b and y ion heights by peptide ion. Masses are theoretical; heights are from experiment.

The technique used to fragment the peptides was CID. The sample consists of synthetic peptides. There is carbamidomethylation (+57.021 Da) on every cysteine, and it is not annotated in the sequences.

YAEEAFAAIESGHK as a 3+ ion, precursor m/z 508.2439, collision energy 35
147.113(1) <y1>,
171.100(1) <y3^2+>,
214.616(1) <y4^2+>,
235.108(13) <b2>,
279.138(1) <y5^2+>,
284.172(2) <y2>,
335.680(1) <y6^2+>,
341.193(1) <y3>,
364.150(2) <b3>,
371.198(2) <y7^2+>,
406.717(2) <y8^2+>,
428.225(2) <y4>,
480.251(7) <y9^2+>,
493.193(4) <b4>,
515.769(3) <y10^2+>,
557.268(5) <y5>,
564.230(1) <b5>,
580.291(14) <y11^2+>,
644.812(100) <y12^2+>,
670.352(4) <y6>,
680.331(30) <y13^2+>,
688.810(1) <b13^2+>,
711.298(1) <b6>,
741.389(4) <y7>,
782.336(2) <b7>,
812.426(2) <y8>,
853.373(3) <b8>,
959.495(1) <y9>,
966.457(1) <b9>,
1030.532(1) <y10>,
1095.499(1) <b10>,
1159.574(1) <y11>,
1288.617(1) <y12>

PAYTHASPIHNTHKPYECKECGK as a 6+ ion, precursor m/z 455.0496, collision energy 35
147.113(1) <y1>,
169.097(5) <b2>,
182.586(1) <y3^2+>,
204.134(2) <y2>,
207.772(1) <y5^3+>,
247.107(1) <y4^2+>,
261.116(3) <y6^3+>,
285.637(13) <b5^2+>,
304.130(3) <y7^3+>,
311.155(2) <y5^2+>,
321.156(8) <b6^2+>,
332.160(3) <b3>,
358.485(2) <y8^3+>,
359.182(18) <b10^3+>,
364.165(12) <y3>,
364.672(12) <b7^2+>,
391.170(100) <y6^2+>,
397.196(14) <b11^3+>,
413.198(19) <b8^2+>,
430.879(9) <b12^3+>,
433.208(25) <b4>,
433.534(25) <y10^3+>,
455.691(1) <y7^2+>,
469.740(12) <b9^2+>,
476.565(6) <b13^3+>,
479.220(10) <y11^3+>,
493.208(10) <y4>,
519.264(25) <b14^3+>,
537.223(9) <y8^2+>,
538.270(15) <b10^2+>,
550.917(30) <y13^3+>,
551.615(19) <b15^3+>,
570.267(4) <b5>,
585.750(74) <y9^2+>,
595.291(24) <b11^2+>,
596.603(27) <y14^3+>,
605.969(2) <b16^3+>,
621.302(4) <y5>,
634.298(5) <y15^3+>,
641.304(4) <b6>,
645.815(3) <b12^2+>,
648.983(2) <b17^3+>,
649.797(6) <y10^2+>,
666.649(10) <y16^3+>,
695.660(3) <y17^3+>,
702.327(3) <b18^3+>,
714.344(3) <b13^2+>,
718.326(3) <y11^2+>,
719.339(4) <y18^3+>,
728.336(5) <b7>,
765.025(1) <y19^3+>,
768.850(1) <y12^2+>,
778.392(1) <b14^2+>,
781.333(2) <y6>,
788.039(1) <b20^3+>,
825.872(3) <y13^2+>,
841.383(1) <b21^3+>,
860.390(1) <b22^3+>,
876.741(1) <y22^3+>,
894.401(1) <y14^2+>,
910.376(2) <y7>,
938.473(1) <b9>,
999.470(1) <y16^2+>,
1073.439(1) <y8>,
1075.532(1) <b10>,
1170.492(1) <y9>,
1189.575(1) <b11>

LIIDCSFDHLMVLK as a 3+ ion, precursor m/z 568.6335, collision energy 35
180.136(1) <y3^2+>,
227.175(11) <b2>,
260.197(1) <y2>,
302.199(1) <y5^2+>,
340.259(2) <b3>,
359.265(3) <y3>,
428.241(1) <y7^2+>,
455.286(15) <b4>,
490.306(3) <y4>,
501.776(1) <y8^2+>,
545.292(6) <y9^2+>,
551.255(25) <b9^2+>,
603.390(1) <y5>,
607.797(1) <b10^2+>,
615.317(2) <b5>,
625.307(3) <y10^2+>,
673.318(1) <b11^2+>,
682.820(9) <y11^2+>,
702.349(1) <b6>,
739.363(100) <y12^2+>,
740.449(18) <y6>,
779.394(2) <b13^2+>,
795.905(3) <y13^2+>,
849.417(1) <b7>,
855.476(1) <y7>,
964.444(1) <b8>,
1002.544(1) <y8>,
1364.634(1) <y11>,
1444.696(1) <b12>

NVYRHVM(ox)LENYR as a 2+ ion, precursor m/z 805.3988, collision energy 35
338.182(7) <y2>,
377.182(8) <b3>,
385.209(1) <b6^2+>,
421.197(2) <y6^2+>,
452.225(100) <y3>,
458.727(7) <b7^2+>,
515.269(3) <b8^2+>,
533.283(36) <b4>,
539.261(4) <y8^2+>,
579.790(7) <b9^2+>,
581.268(9) <y4>,
617.311(11) <y9^2+>,
636.811(32) <b10^2+>,
670.342(18) <b5>,
694.352(18) <y5>,
718.343(26) <b11^2+>,
748.377(7) <y11^2+>,
769.410(46) <b6>,
841.387(10) <y6>,
916.446(14) <b7>,
940.456(16) <y7>,
1029.530(9) <b8>,
1077.515(55) <y8>,
1158.572(76) <b9>,
1272.615(11) <b10>,
1435.679(29) <b11>

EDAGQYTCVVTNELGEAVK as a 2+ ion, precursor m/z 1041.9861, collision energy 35
316.114(1) <b3>,
317.218(6) <y3>,
373.135(2) <b4>,
446.261(5) <y4>,
501.194(8) <b5>,
503.282(25) <y5>,
530.288(5) <y10^2+>,
616.366(14) <y6>,
664.257(11) <b6>,
710.361(4) <y13^2+>,
745.409(15) <y7>,
765.305(12) <b7>,
791.893(3) <y14^2+>,
855.922(9) <y15^2+>,
859.452(33) <y8>,
884.433(19) <y16^2+>,
919.951(13) <y17^2+>,
925.336(10) <b8>,
960.500(100) <y9>,
977.465(31) <y18^2+>,
1024.404(75) <b9>,
1059.568(72) <y10>,
1123.472(25) <b10>,
1158.636(32) <y11>,
1224.520(8) <b11>,
1318.667(47) <y12>,
1338.563(5) <b12>,
1419.715(53) <y13>,
1467.606(9) <b13>,
1580.690(11) <b14>,
1582.778(35) <y14>,
1637.711(2) <b15>,
1710.837(1) <y15>,
1766.754(6) <b16>,
1767.858(3) <y16>,
1837.791(4) <b17>,
1838.895(1) <y17>,
1936.859(5) <b18>

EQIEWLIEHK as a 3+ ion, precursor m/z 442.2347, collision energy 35
147.113(1) <y1>,
207.111(1) <y3^2+>,
258.108(1) <b2>,
263.653(4) <y4^2+>,
284.172(1) <y2>,
320.195(15) <y5^2+>,
371.193(1) <b3>,
413.214(22) <y3>,
413.235(22) <y6^2+>,
477.756(64) <y7^2+>,
500.235(1) <b4>,
526.298(2) <y4>,
534.298(100) <y8^2+>,
589.796(1) <b9^2+>,
598.327(1) <y9^2+>,
639.382(1) <y5>,
686.314(1) <b5>,
799.398(1) <b6>,
825.462(1) <y6>,
912.483(1) <b7>,
954.504(1) <y7>,
1041.525(1) <b8>

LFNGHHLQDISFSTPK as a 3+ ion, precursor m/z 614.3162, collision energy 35
173.110(1) <y3^2+>,
244.166(3) <y2>,
261.160(5) <b2>,
285.145(1) <b5^2+>,
290.160(1) <y5^2+>,
345.213(1) <y3>,
353.675(1) <b6^2+>,
375.203(1) <b3>,
390.219(1) <y7^2+>,
410.217(2) <b7^2+>,
432.224(3) <b4>,
432.245(3) <y4>,
474.246(8) <b8^2+>,
511.761(2) <y9^2+>,
531.759(13) <b9^2+>,
568.303(2) <y10^2+>,
569.283(2) <b5>,
579.314(11) <y5>,
588.301(11) <b10^2+>,
631.817(7) <b11^2+>,
636.833(5) <y11^2+>,
666.346(18) <y6>,
705.352(13) <b12^2+>,
705.362(13) <y12^2+>,
706.342(6) <b6>,
733.873(13) <y13^2+>,
748.868(1) <b13^2+>,
779.430(6) <y7>,
790.894(100) <y14^2+>,
819.426(3) <b7>,
847.918(1) <b15^2+>,
864.429(22) <y15^2+>,
894.457(8) <y8>,
947.485(1) <b8>,
1022.515(3) <y9>,
1062.512(1) <b9>,
1135.599(1) <y10>,
1175.596(1) <b10>,
1262.628(1) <b11>,
1272.658(2) <y11>,
1409.696(1) <b12>,
1409.717(1) <y12>,
1466.739(1) <y13>

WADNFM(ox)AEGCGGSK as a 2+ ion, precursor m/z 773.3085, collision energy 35
234.145(2) <y2>,
258.124(9) <b2>,
291.166(3) <y3>,
347.645(1) <y7^2+>,
348.188(15) <y4>,
373.151(9) <b3>,
383.163(1) <y8^2+>,
456.681(1) <y9^2+>,
487.194(7) <b4>,
508.218(14) <y5>,
530.215(7) <y10^2+>,
565.240(99) <y6>,
634.262(18) <b5>,
644.750(14) <y12^2+>,
680.269(8) <y13^2+>,
694.282(51) <y7>,
765.320(100) <y8>,
781.297(2) <b6>,
852.334(7) <b7>,
912.355(75) <y9>,
981.377(17) <b8>,
1038.399(3) <b9>,
1059.423(36) <y10>,
1173.466(35) <y11>,
1198.429(5) <b10>,
1255.451(1) <b11>,
1288.493(45) <y12>,
1312.472(3) <b12>,
1359.530(9) <y13>,
1399.504(5) <b13>

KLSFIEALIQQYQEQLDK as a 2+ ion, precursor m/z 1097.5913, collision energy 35
329.218(1) <b3>,
375.224(7) <y3>,
476.287(2) <b4>,
503.282(14) <y4>,
508.313(1) <b9^2+>,
572.342(5) <b10^2+>,
589.371(18) <b5>,
590.286(3) <y9^2+>,
632.325(16) <y5>,
636.372(1) <b11^2+>,
646.828(1) <y10^2+>,
703.370(3) <y11^2+>,
717.903(3) <b12^2+>,
718.413(19) <b6>,
738.888(5) <y12^2+>,
760.384(14) <y6>,
789.451(26) <b7>,
846.454(7) <b14^2+>,
902.535(51) <b8>,
910.483(11) <b15^2+>,
923.447(35) <y7>,
933.486(3) <y15^2+>,
1015.619(100) <b9>,
1024.539(14) <b17^2+>,
1033.544(35) <y17^2+>,
1051.505(52) <y8>,
1143.677(27) <b10>,
1179.564(79) <y9>,
1271.736(27) <b11>,
1292.648(90) <y10>,
1405.732(50) <y11>,
1434.799(18) <b12>,
1476.769(46) <y12>,
1562.858(14) <b13>,
1605.812(31) <y13>,
1691.900(13) <b14>,
1718.896(6) <y14>,
1819.959(7) <b15>,
1865.964(5) <y15>,
1933.043(6) <b16>,
1952.996(10) <y16>